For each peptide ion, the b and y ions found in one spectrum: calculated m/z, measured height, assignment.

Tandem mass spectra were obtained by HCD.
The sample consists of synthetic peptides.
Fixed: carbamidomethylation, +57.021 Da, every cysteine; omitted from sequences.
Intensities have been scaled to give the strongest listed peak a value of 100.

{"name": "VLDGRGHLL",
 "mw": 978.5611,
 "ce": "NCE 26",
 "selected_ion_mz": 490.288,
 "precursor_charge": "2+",
 "masses": [132.102, 213.160, 245.186, 326.698, 328.187, 368.198, 384.212, 424.741, 439.266, 440.754, 541.309, 598.331, 652.389, 735.390, 767.416, 848.474, 880.500],
 "heights": [5, 19, 17, 10, 5, 44, 12, 65, 2, 29, 2, 2, 14, 61, 100, 4, 26],
 "annotation": ["y1", "b2", "y2", "y6^2", "b3", "b7^2", "y7^2", "b8^2", "y4", "y8^2", "b5", "b6", "y6", "b7", "y7", "b8", "y8"]}

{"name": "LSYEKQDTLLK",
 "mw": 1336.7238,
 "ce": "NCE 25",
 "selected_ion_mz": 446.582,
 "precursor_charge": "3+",
 "masses": [147.113, 201.123, 260.197, 373.281, 423.258, 474.329, 487.779, 569.311, 589.356, 612.827, 717.414, 845.509, 965.457, 974.552, 1078.542],
 "heights": [5, 10, 4, 1, 6, 4, 5, 49, 4, 100, 6, 6, 3, 4, 3],
 "annotation": ["y1", "b2", "y2", "y3", "y7^2", "y4", "y8^2", "y9^2", "y5", "y10^2", "y6", "y7", "b8", "y8", "b9"]}

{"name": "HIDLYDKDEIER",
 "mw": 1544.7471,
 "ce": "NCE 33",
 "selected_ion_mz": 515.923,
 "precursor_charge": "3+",
 "masses": [175.119, 251.150, 304.162, 366.177, 395.209, 417.246, 452.722, 479.261, 500.740, 534.254, 546.288, 565.262, 590.796, 642.325, 648.309, 661.315, 704.851, 757.352, 789.410, 885.446, 904.437, 1067.500, 1180.584],
 "heights": [31, 48, 13, 29, 26, 30, 13, 44, 17, 20, 49, 5, 21, 17, 39, 100, 24, 25, 20, 1, 23, 9, 1],
 "annotation": ["y1", "b2", "y2", "b3", "y6^2", "y3", "y7^2", "b4", "b8^2", "y8^2", "y4", "b9^2", "y9^2", "b5", "y10^2", "y5", "y11^2", "b6", "y6", "b7", "y7", "y8", "y9"]}

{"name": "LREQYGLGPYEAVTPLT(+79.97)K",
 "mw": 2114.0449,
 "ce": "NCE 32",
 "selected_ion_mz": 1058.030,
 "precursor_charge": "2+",
 "masses": [147.113, 328.127, 538.264, 589.304, 639.311, 653.825, 689.344, 738.878, 789.402, 860.462, 917.484, 1177.600, 1306.643, 1377.680, 1476.748, 1577.796, 1787.933],
 "heights": [10, 8, 79, 8, 26, 17, 21, 8, 19, 33, 15, 16, 28, 24, 39, 100, 10],
 "annotation": ["y1", "y2", "y4", "b10^2", "y5", "b11^2", "b12^2", "b13^2", "b14^2", "b7", "b8", "b10", "b11", "b12", "b13", "b14", "b16"]}

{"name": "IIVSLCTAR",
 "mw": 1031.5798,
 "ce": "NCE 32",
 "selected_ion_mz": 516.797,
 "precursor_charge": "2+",
 "masses": [175.119, 227.175, 246.156, 310.663, 326.244, 347.204, 354.179, 403.713, 413.276, 507.234, 620.318, 686.391, 707.350, 806.419, 919.503],
 "heights": [17, 42, 1, 2, 4, 3, 2, 9, 3, 22, 26, 1, 61, 100, 16],
 "annotation": ["y1", "b2", "y2", "y5^2", "b3", "y3", "y6^2", "y7^2", "b4", "y4", "y5", "b6", "y6", "y7", "y8"]}

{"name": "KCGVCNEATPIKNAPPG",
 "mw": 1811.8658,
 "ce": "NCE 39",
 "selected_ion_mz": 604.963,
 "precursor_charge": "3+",
 "masses": [173.092, 270.145, 289.133, 303.130, 341.182, 346.154, 397.232, 424.673, 445.223, 583.320, 605.253, 696.404, 719.296, 736.853, 772.371, 793.457, 848.339, 919.376, 1020.424, 1230.561],
 "heights": [85, 100, 16, 2, 4, 3, 12, 12, 20, 11, 14, 5, 17, 5, 3, 17, 15, 11, 8, 4],
 "annotation": ["y2", "y3", "b2", "b5^2", "y4", "b3", "y8^2", "b7^2", "b4", "y6", "b5", "y7", "b6", "b13^2", "b14^2", "y8", "b7", "b8", "b9", "b11"]}

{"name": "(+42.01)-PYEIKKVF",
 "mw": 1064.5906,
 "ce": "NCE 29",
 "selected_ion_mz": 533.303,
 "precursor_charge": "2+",
 "masses": [166.086, 265.155, 303.134, 382.239, 393.250, 401.229, 432.177, 450.763, 521.345, 545.261, 634.429, 763.471, 801.451, 900.519, 926.535],
 "heights": [77, 36, 68, 7, 35, 2, 100, 96, 53, 27, 55, 47, 55, 39, 58],
 "annotation": ["y1", "y2", "b2", "y6^2", "y3", "b6^2", "b3", "b7^2", "y4", "b4", "y5", "y6", "b6", "b7", "y7"]}

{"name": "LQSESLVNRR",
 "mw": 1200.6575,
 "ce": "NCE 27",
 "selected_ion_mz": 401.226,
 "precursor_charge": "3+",
 "masses": [175.119, 242.150, 372.727, 437.249, 480.765, 544.794],
 "heights": [3, 6, 10, 4, 100, 38],
 "annotation": ["y1", "b2", "y6^2", "y7^2", "y8^2", "y9^2"]}

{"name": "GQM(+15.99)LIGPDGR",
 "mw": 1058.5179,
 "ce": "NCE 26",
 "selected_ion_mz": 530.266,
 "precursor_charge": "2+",
 "masses": [186.087, 232.140, 333.123, 347.167, 437.726, 444.220, 446.207, 501.242, 501.755, 559.291, 614.326, 616.312, 727.410, 874.445],
 "heights": [16, 10, 23, 2, 14, 15, 22, 100, 1, 16, 40, 4, 25, 24],
 "annotation": ["b2", "y2", "b3", "y3", "y8^2", "y4", "b4", "y5", "y9^2", "b5", "y6", "b6", "y7", "y8"]}

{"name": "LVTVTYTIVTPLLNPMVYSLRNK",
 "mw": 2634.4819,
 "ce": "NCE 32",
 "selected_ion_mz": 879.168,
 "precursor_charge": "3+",
 "masses": [213.160, 314.207, 413.276, 417.257, 514.324, 554.303, 611.324, 617.373, 772.935, 778.435, 780.436, 823.458, 872.993, 929.535, 980.058, 1010.545, 1061.590, 1107.598, 1112.114, 1221.641, 1334.725, 1544.862, 1744.978],
 "heights": [64, 65, 5, 11, 11, 19, 11, 19, 92, 8, 38, 51, 30, 19, 19, 15, 8, 100, 16, 72, 23, 85, 18],
 "annotation": ["b2", "b3", "b4", "y3", "b5", "y9^2", "y10^2", "y5", "y13^2", "b7", "y6", "y14^2", "y15^2", "y16^2", "y17^2", "y8", "y18^2", "y9", "y19^2", "y10", "y11", "y13", "y15"]}